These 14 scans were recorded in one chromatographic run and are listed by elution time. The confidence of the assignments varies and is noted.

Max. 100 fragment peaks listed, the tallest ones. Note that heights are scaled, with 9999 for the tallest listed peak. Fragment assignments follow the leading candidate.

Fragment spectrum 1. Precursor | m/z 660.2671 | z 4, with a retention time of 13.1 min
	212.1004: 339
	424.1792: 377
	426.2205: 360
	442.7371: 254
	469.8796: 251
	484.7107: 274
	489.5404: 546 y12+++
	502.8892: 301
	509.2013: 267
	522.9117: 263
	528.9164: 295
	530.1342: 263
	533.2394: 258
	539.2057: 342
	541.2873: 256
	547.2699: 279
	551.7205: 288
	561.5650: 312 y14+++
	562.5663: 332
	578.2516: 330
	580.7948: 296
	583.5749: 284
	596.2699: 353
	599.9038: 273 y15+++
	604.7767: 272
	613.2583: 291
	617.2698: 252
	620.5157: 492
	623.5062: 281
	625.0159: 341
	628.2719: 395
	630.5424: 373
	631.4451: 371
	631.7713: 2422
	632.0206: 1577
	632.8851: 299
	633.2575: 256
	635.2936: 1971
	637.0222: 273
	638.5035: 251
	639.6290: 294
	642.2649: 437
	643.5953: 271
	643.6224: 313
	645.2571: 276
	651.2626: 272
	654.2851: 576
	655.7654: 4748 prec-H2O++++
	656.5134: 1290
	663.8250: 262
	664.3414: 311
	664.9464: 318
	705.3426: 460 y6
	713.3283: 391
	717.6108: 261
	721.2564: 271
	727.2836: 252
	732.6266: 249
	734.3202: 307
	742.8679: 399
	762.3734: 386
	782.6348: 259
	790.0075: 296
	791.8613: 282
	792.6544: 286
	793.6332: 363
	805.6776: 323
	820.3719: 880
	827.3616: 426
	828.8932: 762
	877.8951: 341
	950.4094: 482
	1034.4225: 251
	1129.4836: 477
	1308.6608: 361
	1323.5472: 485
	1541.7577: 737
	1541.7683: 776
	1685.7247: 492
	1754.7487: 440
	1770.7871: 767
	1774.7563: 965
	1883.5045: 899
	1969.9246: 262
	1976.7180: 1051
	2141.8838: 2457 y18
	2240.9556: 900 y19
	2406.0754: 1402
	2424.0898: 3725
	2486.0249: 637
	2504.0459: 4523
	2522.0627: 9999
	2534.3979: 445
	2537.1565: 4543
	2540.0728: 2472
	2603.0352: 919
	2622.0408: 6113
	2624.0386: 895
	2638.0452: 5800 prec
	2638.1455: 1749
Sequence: ETS(ph)VSKEDTDHEEKAS(ph)NEDVTK
Est. probability: 25%
Also possible: ET(ph)SVSKEDTDHEEKAS(ph)NEDVTK (prob. 25%); ETSVS(ph)KEDTDHEEKAS(ph)NEDVTK (prob. 15%); something unlisted (prob. 35%)
These differ only in where the modification sits.

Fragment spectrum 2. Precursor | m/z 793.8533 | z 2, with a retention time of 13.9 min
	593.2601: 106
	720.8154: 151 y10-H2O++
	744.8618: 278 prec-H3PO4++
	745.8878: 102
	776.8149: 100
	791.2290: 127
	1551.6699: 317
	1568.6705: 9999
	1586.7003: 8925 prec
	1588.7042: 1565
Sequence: QQEQLRY(ph)EQER
Est. probability: 60%
Also possible: something unlisted (prob. 40%)

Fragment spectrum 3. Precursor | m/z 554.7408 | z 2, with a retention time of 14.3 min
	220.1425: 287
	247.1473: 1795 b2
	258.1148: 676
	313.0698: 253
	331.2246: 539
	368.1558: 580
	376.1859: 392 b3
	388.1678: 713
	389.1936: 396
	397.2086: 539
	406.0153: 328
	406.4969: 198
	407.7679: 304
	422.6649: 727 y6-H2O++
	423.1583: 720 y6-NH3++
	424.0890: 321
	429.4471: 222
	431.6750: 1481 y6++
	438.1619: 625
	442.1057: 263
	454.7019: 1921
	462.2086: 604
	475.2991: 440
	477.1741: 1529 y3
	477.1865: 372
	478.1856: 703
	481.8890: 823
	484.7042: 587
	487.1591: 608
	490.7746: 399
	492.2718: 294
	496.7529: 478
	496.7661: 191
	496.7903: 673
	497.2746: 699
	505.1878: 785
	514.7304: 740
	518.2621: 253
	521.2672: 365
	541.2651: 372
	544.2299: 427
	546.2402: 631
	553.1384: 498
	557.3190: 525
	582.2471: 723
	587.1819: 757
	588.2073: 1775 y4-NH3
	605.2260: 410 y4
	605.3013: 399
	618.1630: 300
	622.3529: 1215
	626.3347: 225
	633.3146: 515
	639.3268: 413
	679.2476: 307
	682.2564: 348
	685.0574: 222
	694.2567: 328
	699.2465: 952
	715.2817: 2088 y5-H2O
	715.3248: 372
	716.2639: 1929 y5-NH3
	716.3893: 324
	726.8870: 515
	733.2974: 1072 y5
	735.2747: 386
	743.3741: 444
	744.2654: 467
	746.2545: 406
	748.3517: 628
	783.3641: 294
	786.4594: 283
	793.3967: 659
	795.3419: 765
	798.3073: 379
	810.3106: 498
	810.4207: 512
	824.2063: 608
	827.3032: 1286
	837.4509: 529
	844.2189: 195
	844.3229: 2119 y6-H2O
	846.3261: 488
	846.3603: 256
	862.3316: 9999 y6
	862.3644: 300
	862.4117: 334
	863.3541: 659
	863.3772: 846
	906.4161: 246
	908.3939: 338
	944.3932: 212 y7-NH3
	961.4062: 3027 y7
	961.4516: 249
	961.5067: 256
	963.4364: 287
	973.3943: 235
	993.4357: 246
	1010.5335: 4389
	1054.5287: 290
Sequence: FVEQQSY(ph)K
Est. probability: 99%
Modified residues: phosphorylation on Y7 | Precursor error: +2.9 ppm | Explained intensity: 39% | Protein: Protein SCAF11 (SCAF11, Q99590) | Organism: Homo sapiens | Residues the ladder does not order: S6-K8

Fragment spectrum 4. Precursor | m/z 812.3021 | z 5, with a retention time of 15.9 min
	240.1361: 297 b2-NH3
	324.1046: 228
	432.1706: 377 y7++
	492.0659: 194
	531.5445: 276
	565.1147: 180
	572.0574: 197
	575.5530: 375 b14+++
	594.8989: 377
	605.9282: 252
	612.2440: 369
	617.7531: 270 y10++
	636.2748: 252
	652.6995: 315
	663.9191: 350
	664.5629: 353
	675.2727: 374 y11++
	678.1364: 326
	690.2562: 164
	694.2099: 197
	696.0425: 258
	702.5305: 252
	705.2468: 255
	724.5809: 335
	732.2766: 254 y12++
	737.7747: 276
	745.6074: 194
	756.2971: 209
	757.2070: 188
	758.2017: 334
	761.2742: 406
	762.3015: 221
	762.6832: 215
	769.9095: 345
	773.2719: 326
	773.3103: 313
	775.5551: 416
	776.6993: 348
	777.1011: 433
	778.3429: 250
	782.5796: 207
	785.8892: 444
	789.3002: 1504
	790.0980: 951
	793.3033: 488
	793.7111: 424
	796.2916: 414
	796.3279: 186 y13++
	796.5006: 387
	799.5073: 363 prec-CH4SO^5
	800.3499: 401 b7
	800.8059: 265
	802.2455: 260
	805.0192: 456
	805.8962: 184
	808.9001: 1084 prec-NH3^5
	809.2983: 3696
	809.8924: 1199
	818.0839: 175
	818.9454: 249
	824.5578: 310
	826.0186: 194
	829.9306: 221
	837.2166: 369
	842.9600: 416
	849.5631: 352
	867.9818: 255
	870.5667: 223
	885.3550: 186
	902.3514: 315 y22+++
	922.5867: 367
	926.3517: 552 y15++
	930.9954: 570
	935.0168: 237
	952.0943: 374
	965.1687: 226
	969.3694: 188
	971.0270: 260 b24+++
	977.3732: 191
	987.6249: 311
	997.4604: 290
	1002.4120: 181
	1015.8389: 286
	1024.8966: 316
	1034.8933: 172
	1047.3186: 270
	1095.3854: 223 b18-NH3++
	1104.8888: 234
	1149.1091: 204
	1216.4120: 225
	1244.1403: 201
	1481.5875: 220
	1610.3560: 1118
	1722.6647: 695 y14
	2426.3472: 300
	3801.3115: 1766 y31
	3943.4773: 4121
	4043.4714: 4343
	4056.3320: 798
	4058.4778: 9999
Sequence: QKPESDDDS(ph)DRENKGEDT(ph)EMQNDSFHSDSHM(ox)DR
Est. probability: 70%
Also possible: QKPES(ph)DDDSDRENKGEDT(ph)EMQNDSFHSDSHM(ox)DR (prob. 10%); QKPES(ph)DDDS(ph)DRENKGEDTEMQNDSFHSDSHM(ox)DR (prob. 10%)
These differ only in where the modification sits.
Protein: Protein IWS1 homolog (IWS1, Q96ST2) | Organism: Homo sapiens

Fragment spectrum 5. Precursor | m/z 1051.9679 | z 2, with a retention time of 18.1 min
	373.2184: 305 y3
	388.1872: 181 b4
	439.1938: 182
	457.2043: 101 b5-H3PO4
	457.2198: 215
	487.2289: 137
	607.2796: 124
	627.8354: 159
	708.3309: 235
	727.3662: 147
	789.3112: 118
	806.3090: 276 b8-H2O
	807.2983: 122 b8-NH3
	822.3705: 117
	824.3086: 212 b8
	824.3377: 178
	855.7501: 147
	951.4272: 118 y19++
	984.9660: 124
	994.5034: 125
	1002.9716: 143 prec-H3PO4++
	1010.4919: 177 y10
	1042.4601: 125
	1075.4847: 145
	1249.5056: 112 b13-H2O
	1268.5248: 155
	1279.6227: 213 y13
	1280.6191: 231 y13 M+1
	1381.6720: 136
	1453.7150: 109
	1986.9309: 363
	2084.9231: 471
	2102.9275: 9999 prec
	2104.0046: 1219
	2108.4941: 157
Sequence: SNVSS(ph)PATPTASSSSSTTPTR
Est. probability: 60%
Also possible: SNVSSPAT(ph)PTASSSSSTTPTR (prob. 25%); something unlisted (prob. 15%)
These differ only in where the modification sits.
Protein: TP53-binding protein 1 (TP53BP1, Q12888) | Organism: Homo sapiens

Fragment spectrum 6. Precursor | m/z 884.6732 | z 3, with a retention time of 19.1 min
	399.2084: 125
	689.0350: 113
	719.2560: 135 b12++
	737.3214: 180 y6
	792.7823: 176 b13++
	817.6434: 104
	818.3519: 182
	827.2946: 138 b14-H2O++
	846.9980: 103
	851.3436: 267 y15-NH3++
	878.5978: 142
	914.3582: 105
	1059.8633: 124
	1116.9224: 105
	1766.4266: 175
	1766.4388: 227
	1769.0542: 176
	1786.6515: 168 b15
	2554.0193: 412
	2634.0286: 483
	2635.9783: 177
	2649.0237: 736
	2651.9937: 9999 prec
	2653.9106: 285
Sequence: S(ph)NNSRKS(ph)SADTEFSDEC(cam)TTAER
Est. probability: 10%
Also possible: S(ph)NNSRKSS(ph)ADTEFSDEC(cam)TTAER (prob. 10%); S(ph)NNS(ph)RKSSADTEFSDEC(cam)TTAER (prob. 5%); S(ph)NNSRKSSADT(ph)EFSDEC(cam)TTAER (prob. 5%); something unlisted (prob. 70%)
These differ only in where the modification sits.

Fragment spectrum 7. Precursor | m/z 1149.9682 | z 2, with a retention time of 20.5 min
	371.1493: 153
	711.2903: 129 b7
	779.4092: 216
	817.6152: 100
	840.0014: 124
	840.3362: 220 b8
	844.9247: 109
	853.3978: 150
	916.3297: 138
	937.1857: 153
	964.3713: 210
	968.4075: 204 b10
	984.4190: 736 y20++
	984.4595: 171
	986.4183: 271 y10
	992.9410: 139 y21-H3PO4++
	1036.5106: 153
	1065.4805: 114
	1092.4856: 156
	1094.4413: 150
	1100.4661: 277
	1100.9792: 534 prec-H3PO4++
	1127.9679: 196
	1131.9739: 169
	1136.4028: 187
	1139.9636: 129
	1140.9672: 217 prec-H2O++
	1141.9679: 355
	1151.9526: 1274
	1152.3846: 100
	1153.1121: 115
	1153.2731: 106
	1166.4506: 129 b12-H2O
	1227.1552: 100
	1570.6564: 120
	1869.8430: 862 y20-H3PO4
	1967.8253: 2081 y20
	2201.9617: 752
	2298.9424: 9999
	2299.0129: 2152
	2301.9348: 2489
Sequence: SEDPPGQEAGSEEEGSSAS(ph)GLAK
Est. probability: 30%
Also possible: SEDPPGQEAGSEEEGSS(ph)ASGLAK (prob. 30%); SEDPPGQEAGSEEEGS(ph)SASGLAK (prob. 25%)
These differ only in where the modification sits.
Protein: Clustered mitochondria protein homolog (CLUH, O75153) | Organism: Homo sapiens

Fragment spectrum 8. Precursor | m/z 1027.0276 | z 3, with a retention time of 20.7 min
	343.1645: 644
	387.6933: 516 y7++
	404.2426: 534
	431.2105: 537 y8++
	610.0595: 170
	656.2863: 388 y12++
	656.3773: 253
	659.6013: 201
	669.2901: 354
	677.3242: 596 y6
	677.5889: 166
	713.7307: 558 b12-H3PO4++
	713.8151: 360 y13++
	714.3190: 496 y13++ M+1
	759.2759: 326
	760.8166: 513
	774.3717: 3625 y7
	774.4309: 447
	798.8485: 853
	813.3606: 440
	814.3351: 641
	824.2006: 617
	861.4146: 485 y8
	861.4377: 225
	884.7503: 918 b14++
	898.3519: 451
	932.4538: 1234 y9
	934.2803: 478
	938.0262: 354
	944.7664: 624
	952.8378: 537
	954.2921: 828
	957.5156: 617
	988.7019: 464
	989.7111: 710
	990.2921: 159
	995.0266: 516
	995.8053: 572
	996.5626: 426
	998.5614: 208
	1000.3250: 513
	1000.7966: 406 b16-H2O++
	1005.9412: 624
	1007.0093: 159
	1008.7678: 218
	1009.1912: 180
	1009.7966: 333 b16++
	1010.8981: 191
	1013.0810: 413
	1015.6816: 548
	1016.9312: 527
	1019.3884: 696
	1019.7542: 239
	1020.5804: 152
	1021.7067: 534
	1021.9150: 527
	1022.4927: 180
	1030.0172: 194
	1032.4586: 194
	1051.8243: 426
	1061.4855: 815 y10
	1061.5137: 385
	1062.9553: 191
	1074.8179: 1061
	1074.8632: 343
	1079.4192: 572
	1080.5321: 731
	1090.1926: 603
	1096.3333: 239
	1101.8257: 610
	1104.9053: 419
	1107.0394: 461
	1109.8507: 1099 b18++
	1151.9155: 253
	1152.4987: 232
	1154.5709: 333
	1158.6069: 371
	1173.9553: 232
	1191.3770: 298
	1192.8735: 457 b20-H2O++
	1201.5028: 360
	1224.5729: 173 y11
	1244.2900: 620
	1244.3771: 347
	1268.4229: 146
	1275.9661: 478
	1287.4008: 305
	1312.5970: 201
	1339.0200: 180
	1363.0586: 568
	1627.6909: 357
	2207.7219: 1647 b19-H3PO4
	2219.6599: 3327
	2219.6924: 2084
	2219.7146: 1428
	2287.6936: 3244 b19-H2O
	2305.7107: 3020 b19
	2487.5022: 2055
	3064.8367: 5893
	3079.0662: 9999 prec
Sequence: HDY(ph)DDSSEEQS(ph)AEDSYEASPGSETQR
Est. probability: 25%
Also possible: HDYDDS(ph)SEEQS(ph)AEDSYEASPGSETQR (prob. 20%); HDYDDSS(ph)EEQS(ph)AEDSYEASPGSETQR (prob. 20%); HDY(ph)DDSS(ph)EEQSAEDSYEASPGSETQR (prob. 10%); something unlisted (prob. 25%)
These differ only in where the modification sits.

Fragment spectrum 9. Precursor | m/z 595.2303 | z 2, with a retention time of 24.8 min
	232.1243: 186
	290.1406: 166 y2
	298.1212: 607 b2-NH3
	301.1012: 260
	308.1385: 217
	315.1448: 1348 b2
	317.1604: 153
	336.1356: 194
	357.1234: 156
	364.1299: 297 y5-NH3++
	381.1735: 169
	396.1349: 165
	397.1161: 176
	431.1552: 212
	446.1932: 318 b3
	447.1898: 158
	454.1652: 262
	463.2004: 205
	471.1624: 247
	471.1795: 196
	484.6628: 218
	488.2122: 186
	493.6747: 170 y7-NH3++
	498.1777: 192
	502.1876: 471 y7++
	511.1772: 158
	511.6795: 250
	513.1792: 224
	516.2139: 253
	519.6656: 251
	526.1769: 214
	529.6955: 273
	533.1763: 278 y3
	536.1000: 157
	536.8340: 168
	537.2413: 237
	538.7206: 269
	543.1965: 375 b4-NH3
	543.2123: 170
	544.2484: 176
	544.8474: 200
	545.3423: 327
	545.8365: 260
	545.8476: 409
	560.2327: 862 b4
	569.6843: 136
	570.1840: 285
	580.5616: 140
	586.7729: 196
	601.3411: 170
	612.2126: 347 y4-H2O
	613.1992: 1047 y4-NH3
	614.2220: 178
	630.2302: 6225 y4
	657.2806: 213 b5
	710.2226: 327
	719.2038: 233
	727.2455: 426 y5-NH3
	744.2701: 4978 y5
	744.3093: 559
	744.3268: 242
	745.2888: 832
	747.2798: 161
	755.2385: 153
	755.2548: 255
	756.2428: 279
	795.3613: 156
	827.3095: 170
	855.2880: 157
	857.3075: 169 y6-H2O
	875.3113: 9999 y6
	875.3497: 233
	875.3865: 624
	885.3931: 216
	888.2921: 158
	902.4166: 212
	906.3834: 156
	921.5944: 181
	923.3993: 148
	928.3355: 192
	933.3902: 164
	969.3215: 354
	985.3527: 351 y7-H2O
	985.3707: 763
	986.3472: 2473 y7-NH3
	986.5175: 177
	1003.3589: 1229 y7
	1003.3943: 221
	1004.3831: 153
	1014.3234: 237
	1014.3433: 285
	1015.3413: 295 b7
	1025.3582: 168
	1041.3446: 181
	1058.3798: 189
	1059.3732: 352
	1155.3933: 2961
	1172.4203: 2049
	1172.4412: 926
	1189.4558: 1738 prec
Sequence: WQMNPY(ph)DR
Est. probability: 99%
Modified residues: phosphorylation on Y6 | Precursor error: +3.1 ppm | Explained intensity: 59% | Protein: ATP-dependent RNA helicase DDX1 (DDX1, Q92499) | Organism: Homo sapiens | Residues the ladder does not order: none

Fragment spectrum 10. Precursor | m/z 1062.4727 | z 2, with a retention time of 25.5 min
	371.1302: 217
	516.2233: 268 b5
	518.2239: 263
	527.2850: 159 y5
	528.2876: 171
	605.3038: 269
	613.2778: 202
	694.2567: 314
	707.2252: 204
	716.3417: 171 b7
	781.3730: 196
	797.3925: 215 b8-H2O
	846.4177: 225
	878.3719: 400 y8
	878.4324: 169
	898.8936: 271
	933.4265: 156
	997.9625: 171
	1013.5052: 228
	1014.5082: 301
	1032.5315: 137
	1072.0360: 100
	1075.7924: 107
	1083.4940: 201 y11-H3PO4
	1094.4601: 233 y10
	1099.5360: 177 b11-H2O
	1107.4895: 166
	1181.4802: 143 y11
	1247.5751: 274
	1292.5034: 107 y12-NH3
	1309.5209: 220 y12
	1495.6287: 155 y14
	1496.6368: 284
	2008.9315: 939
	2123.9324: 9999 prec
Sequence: MQAGQISVQSSEPSS(ph)PEPGK
Est. probability: 70%
Also possible: MQAGQISVQSSEPS(ph)SPEPGK (prob. 15%)
These differ only in where the modification sits.
Protein: Zinc finger E-box-binding homeobox 1 (ZEB1, P37275) | Organism: Homo sapiens

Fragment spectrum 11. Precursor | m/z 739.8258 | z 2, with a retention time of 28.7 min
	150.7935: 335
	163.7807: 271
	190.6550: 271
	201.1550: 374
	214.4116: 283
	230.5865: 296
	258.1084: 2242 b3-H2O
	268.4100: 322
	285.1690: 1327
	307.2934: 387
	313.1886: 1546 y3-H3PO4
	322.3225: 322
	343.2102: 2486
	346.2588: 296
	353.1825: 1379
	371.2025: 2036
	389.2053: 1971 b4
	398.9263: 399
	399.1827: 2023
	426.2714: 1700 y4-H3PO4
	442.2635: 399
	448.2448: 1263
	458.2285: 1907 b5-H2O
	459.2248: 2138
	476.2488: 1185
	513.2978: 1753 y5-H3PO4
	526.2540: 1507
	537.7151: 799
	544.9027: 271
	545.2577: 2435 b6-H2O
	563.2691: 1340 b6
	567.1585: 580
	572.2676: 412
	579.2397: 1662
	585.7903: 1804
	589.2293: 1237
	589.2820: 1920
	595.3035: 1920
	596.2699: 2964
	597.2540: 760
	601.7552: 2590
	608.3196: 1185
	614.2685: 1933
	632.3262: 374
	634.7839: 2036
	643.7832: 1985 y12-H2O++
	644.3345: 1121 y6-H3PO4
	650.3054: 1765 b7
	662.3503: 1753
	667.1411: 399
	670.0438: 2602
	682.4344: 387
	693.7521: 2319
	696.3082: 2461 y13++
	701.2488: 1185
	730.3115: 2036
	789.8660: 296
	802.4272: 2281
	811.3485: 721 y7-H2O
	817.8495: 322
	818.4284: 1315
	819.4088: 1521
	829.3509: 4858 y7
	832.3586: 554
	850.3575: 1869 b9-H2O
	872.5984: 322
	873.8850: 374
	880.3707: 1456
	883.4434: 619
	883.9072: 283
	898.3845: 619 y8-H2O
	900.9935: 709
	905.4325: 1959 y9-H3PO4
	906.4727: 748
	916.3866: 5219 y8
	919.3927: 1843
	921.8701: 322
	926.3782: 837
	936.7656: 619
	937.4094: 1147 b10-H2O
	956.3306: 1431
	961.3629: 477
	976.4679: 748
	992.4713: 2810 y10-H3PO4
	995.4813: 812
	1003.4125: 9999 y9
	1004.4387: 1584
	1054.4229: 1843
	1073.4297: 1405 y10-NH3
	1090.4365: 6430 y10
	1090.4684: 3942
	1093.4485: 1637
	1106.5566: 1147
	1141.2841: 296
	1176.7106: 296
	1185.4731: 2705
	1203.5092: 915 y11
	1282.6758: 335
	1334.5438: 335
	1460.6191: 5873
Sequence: SSTLSSSSMSLS(ph)PK
Est. probability: 99%
Modified residues: phosphorylation on S12 | Precursor error: -0.1 ppm | Explained intensity: 40% | Protein: T-box transcription factor TBX3 (TBX3, O15119) | Organism: Homo sapiens | Residues the ladder does not order: S2-T3, S8-K14

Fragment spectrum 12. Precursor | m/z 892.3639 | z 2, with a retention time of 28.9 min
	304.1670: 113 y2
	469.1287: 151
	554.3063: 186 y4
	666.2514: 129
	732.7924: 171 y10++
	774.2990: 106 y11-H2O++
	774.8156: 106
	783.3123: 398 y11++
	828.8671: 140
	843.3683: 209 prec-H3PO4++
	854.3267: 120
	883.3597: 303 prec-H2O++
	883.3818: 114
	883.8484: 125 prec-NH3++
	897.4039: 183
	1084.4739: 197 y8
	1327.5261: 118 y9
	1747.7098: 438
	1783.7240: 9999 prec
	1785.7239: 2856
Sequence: AFTHY(ph)STY(ph)VLHER
Est. probability: 65%
Also possible: AFTHY(ph)S(ph)TYVLHER (prob. 10%); AFTHY(ph)ST(ph)YVLHER (prob. 10%); something unlisted (prob. 15%)
These differ only in where the modification sits.
Protein: Zinc finger protein 460 (ZNF460, Q14592) | Organism: Homo sapiens

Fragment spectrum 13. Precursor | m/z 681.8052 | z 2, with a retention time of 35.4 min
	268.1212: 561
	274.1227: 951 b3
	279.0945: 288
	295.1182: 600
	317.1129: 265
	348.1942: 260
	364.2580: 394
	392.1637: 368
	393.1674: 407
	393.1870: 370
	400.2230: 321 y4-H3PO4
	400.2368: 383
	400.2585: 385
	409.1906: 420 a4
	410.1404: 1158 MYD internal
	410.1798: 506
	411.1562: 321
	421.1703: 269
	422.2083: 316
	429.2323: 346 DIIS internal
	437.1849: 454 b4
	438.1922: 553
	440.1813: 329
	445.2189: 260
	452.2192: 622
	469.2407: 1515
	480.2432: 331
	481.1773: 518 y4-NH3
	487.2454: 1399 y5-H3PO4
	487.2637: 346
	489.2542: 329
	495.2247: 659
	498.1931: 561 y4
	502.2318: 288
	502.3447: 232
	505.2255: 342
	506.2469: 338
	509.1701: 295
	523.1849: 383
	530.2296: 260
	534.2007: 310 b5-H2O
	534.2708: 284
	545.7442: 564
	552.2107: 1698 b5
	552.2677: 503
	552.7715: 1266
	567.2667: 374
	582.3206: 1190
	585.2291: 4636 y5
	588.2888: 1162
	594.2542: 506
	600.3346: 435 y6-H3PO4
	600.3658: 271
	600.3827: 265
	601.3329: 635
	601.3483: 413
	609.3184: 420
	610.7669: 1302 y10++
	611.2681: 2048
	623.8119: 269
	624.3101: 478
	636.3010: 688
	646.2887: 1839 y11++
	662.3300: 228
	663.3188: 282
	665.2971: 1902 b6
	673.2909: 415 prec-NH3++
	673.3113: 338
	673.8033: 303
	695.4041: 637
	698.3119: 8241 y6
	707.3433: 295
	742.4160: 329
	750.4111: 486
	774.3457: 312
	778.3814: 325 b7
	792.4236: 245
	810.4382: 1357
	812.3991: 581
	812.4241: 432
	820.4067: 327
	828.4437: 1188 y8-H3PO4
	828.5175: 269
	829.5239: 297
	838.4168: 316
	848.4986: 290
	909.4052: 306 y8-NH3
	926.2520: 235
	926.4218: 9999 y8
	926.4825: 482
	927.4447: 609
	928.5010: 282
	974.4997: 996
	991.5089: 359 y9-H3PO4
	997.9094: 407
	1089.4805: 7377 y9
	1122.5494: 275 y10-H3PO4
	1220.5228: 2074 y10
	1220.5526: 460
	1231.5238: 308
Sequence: AAMYDIISSPS(ph)K
Est. probability: 60%
Also possible: AAMYDIISS(ph)PSK (prob. 40%)
These differ only in where the modification sits.
Protein: Nipped-B-like protein (NIPBL, Q6KC79) | Organism: Homo sapiens

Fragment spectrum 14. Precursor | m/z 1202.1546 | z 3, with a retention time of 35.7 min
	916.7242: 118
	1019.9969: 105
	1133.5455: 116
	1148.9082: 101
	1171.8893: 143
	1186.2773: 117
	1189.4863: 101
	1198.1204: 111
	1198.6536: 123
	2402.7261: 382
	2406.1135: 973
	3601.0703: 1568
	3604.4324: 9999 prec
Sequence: NIDDASQMDLFHRDSDDDQTEEQLDES(ph)EAR
Est. probability: 20%
Also possible: NIDDAS(ph)QMDLFHRDSDDDQTEEQLDESEAR (prob. 15%); NIDDASQMDLFHRDS(ph)DDDQTEEQLDESEAR (prob. 10%); NIDDASQMDLFHRDSDDDQT(ph)EEQLDESEAR (prob. 10%); something unlisted (prob. 45%)
These differ only in where the modification sits.

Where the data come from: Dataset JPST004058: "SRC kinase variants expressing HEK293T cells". The biological source of the sample is Homo sapiens. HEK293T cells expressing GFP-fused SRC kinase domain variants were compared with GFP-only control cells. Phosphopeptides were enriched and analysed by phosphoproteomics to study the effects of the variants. Sample conditions: strain: HEK293T; material: cell lysate; extract: TiO2 phosphopeptide enrichment. The peptides result from digestion with trypsin.